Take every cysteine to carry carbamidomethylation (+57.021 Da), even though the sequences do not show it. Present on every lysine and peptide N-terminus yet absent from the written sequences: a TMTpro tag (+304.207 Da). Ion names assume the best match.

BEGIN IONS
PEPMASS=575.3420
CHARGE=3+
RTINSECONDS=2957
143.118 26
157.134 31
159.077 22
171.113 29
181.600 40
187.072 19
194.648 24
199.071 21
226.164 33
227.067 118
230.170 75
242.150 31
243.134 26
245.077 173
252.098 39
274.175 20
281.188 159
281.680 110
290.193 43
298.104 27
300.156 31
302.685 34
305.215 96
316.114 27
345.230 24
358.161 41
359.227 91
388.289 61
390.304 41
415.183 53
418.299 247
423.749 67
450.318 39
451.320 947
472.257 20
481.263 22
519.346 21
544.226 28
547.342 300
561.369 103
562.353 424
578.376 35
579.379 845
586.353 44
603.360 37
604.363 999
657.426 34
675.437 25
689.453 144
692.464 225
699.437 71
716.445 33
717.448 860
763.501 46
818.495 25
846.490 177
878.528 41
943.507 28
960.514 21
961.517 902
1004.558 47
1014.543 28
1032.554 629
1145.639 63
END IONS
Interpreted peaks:
- 451.320: y(1)
- 226.164: y(1)(2+)
- 579.379: y(2)
- 290.193: y(2)(2+)
- 692.464: y(3)
- 763.501: y(4)
- 878.528: y(5)
- 418.299: b(1)
- 547.342: b(2)
- 604.363: b(3)
- 717.448: b(4)
- 846.490: b(5)
- 961.517: b(6)
- 1032.554: b(7)
- 1145.639: b(8)
- 561.369: y(2)-H2O
- 562.353: y(2)-NH3
- 281.680: y(2)-NH3(2+)
- 675.437: y(3)-NH3
- 586.353: b(3)-H2O
- 699.437: b(4)-H2O
- 943.507: b(6)-H2O
- 1014.543: b(7)-H2O
- 390.304: a(1)
- 519.346: a(2)
- 689.453: a(4)
- 818.495: a(5)
- 1004.558: a(7)
- 143.118: int GL-CO
- 159.077: int EG-CO
- 171.113: int GL
- 187.072: int EG
- 227.067: int ED-H2O
- 242.150: int LQ
- 243.134: int LE
- 245.077: int ED
- 298.104: int EDA-H2O
- 300.156: int EGL
- 316.114: int EDA
- 358.161: int LED
- 415.183: int GLED
- 305.215: intact tag
Plausible peptides:
1. LEGLEDALQK: near certain
PTMs: only the fixed ones
Chemical formula: C64[13C]14H132N14[15N]4O24
Calculated mass: 1723.0013 Da
Error: +1.7 ppm
Observed mass: 1723.004 Da
Stretches of unproven order: none

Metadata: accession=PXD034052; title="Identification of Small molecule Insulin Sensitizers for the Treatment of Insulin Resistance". The sample under study is from Mus musculus. Protease: trypsin. MS instrument: Orbitrap Eclipse | fragmentation: HCD.